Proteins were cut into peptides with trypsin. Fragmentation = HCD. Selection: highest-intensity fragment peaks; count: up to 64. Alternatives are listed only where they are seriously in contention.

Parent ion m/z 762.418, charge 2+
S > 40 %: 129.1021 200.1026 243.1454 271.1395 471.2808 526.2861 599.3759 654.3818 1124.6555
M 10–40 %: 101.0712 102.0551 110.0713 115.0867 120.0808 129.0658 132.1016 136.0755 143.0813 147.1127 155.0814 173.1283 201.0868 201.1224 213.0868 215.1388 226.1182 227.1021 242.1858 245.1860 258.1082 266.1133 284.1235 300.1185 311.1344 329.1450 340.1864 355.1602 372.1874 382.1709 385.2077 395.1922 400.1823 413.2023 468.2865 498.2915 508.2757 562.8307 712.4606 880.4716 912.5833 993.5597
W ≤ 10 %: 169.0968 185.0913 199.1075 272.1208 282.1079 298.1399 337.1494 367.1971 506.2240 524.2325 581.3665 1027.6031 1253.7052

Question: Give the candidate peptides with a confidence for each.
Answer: AAGAEPDSILKPELL
Match confidence: very high

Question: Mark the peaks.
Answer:
mz,ion
102.0551,immonium E
115.0867,a2
132.1016,y1
143.0813,b2
200.1026,b3
243.1454,a4
245.1860,y2
258.1082,GAE internal
271.1395,b4
282.1079,PDS-H2O internal
298.1399,AEP internal
300.1185,PDS internal
329.1450,AGAE internal
340.1864,PEL internal
355.1602,GAEP internal
372.1874,a5
382.1709,b5-H2O
400.1823,b5
413.2023,PDSI internal
471.2808,y4
526.2861,PDSIL internal
562.8307,y10++
581.3665,y5-H2O
599.3759,y5
654.3818,PDSILK internal
712.4606,y6
912.5833,y8
1027.6031,y9
1124.6555,y10
1253.7052,y11

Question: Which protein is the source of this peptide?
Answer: UBX domain-containing protein 6 (UBXN6, Q9BZV1), residues 420 to 434.